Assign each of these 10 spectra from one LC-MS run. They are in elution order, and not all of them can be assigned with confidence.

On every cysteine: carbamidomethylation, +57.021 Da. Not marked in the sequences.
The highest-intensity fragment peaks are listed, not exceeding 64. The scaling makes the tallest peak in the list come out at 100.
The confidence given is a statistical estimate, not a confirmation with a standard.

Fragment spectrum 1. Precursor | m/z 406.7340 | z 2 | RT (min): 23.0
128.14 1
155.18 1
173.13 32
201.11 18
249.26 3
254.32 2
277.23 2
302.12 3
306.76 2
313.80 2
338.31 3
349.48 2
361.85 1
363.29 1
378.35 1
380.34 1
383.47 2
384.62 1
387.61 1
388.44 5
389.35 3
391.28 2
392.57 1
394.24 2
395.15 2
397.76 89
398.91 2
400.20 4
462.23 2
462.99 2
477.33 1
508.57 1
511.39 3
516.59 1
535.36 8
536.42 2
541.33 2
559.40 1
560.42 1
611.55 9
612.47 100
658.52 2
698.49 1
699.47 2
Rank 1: SITQEVK[Label:13C(6)15N(2)] (99%)
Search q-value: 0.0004
Annotated peaks:
* 383.47 = y3
* 511.39 = y4
* 612.47 = y5
* 306.76 = y5^2
* 201.11 = b2
* 302.12 = b3
* 658.52 = b6
* 173.13 = a2
* 397.76 = parent-18^2

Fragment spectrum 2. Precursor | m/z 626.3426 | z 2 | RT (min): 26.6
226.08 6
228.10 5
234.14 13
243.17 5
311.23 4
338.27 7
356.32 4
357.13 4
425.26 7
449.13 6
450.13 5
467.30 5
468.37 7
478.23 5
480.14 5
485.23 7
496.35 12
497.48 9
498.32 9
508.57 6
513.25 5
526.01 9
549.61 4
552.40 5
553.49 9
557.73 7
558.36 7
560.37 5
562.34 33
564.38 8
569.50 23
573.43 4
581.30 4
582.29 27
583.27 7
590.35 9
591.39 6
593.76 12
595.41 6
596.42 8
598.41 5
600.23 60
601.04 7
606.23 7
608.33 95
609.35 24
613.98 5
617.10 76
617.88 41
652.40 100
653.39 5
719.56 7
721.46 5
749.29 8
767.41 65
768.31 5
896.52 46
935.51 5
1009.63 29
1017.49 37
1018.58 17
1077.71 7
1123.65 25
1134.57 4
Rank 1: KNIEN[Deamidated]GVAHIR (99%)
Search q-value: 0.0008
Annotated peaks:
* 425.26 = y3
* 496.35 = y4
* 595.41 = y5
* 652.40 = y6
* 767.41 = y7
* 896.52 = y8
* 1009.63 = y9
* 1123.65 = y10
* 562.34 = y10^2
* 243.17 = b2
* 356.32 = b3
* 485.23 = b4
* 600.23 = b5
* 1077.71 = b10
* 478.23 = y4-18
* 553.49 = y10-18^2
* 226.08 = b2-17
* 338.27 = b3-18
* 467.30 = b4-18
* 468.37 = b4-17
* 582.29 = b5-18
* 617.10 = parent-18^2
* 601.04 = b5 M+1
* 653.39 = y6 M+1
* 768.31 = y7 M+1

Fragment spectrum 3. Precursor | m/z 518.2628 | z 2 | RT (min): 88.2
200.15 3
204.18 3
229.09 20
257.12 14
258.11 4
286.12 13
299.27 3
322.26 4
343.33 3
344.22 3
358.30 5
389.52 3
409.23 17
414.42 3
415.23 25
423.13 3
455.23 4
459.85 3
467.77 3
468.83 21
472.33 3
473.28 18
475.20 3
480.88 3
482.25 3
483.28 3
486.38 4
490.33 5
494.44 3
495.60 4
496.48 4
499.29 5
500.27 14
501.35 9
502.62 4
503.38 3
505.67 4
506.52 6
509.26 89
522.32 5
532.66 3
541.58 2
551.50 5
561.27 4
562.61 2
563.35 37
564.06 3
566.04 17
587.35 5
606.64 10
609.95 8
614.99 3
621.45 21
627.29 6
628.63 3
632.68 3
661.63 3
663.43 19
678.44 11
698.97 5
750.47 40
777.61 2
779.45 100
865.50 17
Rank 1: [Delta:H(2)C(2)]-VMTDPYVGK (45%) / none of these (55%)
Annotated peaks:
* 204.18 = y2
* 563.35 = y5
* 678.44 = y6
* 779.45 = y7
* 257.12 = b2
* 358.30 = b3
* 473.28 = b4
* 286.12 = y3-17
* 455.23 = b4-18
* 229.09 = a2
* 509.26 = parent-18^2

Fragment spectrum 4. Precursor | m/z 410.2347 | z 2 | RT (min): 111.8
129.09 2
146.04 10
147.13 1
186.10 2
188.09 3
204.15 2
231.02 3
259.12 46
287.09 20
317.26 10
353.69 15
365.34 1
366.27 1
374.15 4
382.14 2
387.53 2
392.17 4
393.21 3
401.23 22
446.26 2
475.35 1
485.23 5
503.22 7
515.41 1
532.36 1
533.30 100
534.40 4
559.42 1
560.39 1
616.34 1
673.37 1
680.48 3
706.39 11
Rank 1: [Delta:H(2)C(2)]-IFSEIGK (45%) / none of these (55%)
Annotated peaks:
* 204.15 = y2
* 317.26 = y3
* 446.26 = y4
* 533.30 = y5
* 680.48 = y6
* 287.09 = b2
* 374.15 = b3
* 503.22 = b4
* 616.34 = b5
* 673.37 = b6
* 485.23 = b4-18
* 259.12 = a2
* 401.23 = parent-18^2
* 534.40 = y5 M+1

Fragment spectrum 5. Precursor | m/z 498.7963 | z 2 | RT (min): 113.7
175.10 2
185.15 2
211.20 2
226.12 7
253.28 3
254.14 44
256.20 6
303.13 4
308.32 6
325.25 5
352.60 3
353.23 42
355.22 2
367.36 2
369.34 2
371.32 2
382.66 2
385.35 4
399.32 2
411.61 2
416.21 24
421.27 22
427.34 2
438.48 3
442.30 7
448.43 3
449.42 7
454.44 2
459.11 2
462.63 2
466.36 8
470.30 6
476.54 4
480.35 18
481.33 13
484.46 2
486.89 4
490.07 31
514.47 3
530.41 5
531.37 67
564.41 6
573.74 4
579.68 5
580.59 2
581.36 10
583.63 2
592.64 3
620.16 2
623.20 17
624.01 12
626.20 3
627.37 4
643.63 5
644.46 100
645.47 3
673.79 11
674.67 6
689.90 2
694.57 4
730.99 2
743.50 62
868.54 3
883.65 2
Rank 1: unknown

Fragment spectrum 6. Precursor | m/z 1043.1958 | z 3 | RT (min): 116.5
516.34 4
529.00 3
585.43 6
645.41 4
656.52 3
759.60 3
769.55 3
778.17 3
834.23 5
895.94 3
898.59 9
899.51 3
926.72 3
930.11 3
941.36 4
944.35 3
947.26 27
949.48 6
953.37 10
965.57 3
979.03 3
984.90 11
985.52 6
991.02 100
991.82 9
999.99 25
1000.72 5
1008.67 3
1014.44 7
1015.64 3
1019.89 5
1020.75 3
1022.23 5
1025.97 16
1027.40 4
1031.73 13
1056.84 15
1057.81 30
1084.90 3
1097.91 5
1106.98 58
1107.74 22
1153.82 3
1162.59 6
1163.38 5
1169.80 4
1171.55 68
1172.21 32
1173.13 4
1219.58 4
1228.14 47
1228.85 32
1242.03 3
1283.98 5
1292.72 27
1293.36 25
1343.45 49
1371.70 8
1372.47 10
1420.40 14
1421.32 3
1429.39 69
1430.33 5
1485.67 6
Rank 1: ASLNGTELEVDTTEIQN[Deamidated]AALPNNKVESLR (65%) / ASLNGTELEVDTTEIQ[Deamidated]NAALPNNKVESLR (25%)
Annotated peaks, assuming the first:
* 1169.80 = y10
* 949.48 = y17^2
* 999.99 = y18^2
* 1057.81 = y19^2
* 1106.98 = y20^2
* 1171.55 = y21^2
* 1228.14 = y22^2
* 1292.72 = y23^2
* 1343.45 = y24^2
* 1371.70 = y25^2
* 1014.44 = b10

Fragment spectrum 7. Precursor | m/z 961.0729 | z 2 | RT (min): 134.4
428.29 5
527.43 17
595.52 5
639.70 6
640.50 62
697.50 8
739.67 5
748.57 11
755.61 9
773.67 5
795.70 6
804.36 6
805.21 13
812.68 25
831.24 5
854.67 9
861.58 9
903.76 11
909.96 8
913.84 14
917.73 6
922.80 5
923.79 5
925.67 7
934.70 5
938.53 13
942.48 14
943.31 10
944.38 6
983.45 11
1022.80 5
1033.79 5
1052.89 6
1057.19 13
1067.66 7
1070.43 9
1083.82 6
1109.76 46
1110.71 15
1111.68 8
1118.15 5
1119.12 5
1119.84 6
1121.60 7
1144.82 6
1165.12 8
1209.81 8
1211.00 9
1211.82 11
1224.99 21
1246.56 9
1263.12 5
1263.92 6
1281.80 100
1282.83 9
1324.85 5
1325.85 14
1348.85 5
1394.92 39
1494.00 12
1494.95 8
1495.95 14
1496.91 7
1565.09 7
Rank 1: DKLAVIGN[Deamidated]GVVVDPVALLK (98%)
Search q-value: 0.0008
Annotated peaks:
* 755.61 = y7
* 854.67 = y8
* 1052.89 = y10
* 1109.76 = y11
* 1224.99 = y12
* 1281.80 = y13
* 1394.92 = y14
* 1494.00 = y15
* 1565.09 = y16
* 903.76 = y18^2
* 428.29 = b4
* 527.43 = b5
* 697.50 = b7
* 812.68 = b8
* 1067.66 = b11
* 640.50 = y6 or b6
* 1110.71 = y11 M+1
* 1282.83 = y13 M+1
* 1494.95 = y15 M+1

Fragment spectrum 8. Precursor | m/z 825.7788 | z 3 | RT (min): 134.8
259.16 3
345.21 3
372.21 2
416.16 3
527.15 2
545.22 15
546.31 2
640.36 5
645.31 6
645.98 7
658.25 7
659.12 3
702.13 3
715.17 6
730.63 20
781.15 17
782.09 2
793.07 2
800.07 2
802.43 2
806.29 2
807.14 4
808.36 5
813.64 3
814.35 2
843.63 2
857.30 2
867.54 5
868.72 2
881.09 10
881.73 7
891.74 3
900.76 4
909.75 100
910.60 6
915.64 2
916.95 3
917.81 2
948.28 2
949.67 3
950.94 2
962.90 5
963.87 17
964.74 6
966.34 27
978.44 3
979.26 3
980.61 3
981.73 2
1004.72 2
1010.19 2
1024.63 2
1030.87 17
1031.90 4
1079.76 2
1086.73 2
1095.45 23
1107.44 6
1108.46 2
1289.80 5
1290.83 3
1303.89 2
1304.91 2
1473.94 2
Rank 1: [Delta:H(2)C(2)]-EMEEIGLSTGLPLVLHGGTGIPTK (85%) / none of these (15%)
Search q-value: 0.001
Annotated peaks:
* 345.21 = y3
* 867.54 = y9
* 980.61 = y10
* 1289.80 = y13
* 702.13 = y14^2
* 781.15 = y16^2
* 881.09 = y18^2
* 909.75 = y19^2
* 966.34 = y20^2
* 1030.87 = y21^2
* 1095.45 = y22^2
* 416.16 = b3
* 545.22 = b4
* 658.25 = b5
* 527.15 = b4-18
* 640.36 = b5-18
* 259.16 = a2
* 730.63 = y15^2 or y22^3
* 546.31 = b4 M+1
* 659.12 = b5 M+1
* 868.72 = y9 M+1
* 981.73 = y10 M+1
* 1290.83 = y13 M+1

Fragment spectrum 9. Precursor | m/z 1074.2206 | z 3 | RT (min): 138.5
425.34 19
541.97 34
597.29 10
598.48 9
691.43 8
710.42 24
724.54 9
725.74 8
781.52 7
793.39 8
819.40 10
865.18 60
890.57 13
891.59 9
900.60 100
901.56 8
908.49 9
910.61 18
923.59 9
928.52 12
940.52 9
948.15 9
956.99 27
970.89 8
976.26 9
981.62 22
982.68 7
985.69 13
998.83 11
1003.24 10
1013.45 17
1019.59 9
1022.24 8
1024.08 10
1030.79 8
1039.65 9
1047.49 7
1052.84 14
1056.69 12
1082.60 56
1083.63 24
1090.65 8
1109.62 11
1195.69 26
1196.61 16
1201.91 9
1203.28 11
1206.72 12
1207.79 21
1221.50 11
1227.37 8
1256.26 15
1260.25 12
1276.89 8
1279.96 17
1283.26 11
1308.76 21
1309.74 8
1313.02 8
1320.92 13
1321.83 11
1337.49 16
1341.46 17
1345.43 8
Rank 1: [Delta:H(2)C(2)]-VTVDVGIAEAKPEDYDALLIPGGFSPDHLR (85%) / none of these (15%)
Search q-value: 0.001
Annotated peaks:
* 425.34 = y3
* 724.54 = y6
* 928.52 = y8
* 985.69 = y9
* 1082.60 = y10
* 541.97 = y10^2
* 1195.69 = y11
* 1308.76 = y12
* 1056.69 = y19^2
* 1256.26 = y23^2
* 1313.02 = y24^2
* 597.29 = b6
* 710.42 = b7
* 781.52 = b8
* 981.62 = b10
* 1206.72 = b12
* 865.18 = b16^2
* 900.60 = b17^2
* 956.99 = b18^2
* 1047.49 = y19-18^2
* 948.15 = b18-18^2
* 910.61 = b9 or y8-18
* 1109.62 = b11 or b21-18^2
* 1341.46 = y25^2 or b26^2
* 982.68 = b10 M+1
* 1083.63 = y10 M+1
* 1196.61 = y11 M+1
* 1309.74 = y12 M+1

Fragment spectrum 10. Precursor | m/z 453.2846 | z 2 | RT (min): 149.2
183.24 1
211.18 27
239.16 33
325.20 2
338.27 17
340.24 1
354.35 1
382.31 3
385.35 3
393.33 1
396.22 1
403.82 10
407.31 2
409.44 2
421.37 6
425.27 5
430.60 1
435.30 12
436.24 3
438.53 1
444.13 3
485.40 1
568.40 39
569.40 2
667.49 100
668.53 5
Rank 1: [Delta:H(2)C(2)]-VLVFFVR (80%) / none of these (20%)
Annotated peaks:
* 421.37 = y3
* 568.40 = y4
* 667.49 = y5
* 239.16 = b2
* 338.27 = b3
* 485.40 = b4
* 211.18 = a2
* 569.40 = y4 M+1
* 668.53 = y5 M+1

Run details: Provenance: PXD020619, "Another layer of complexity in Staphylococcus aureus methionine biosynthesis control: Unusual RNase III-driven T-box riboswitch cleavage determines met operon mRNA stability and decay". The sample under study is from Staphylococcus aureus subsp. aureus str. Newman. enzyme=trypsin. Fragmented using CID. Fragment m/z values are accurate only to about 0.5.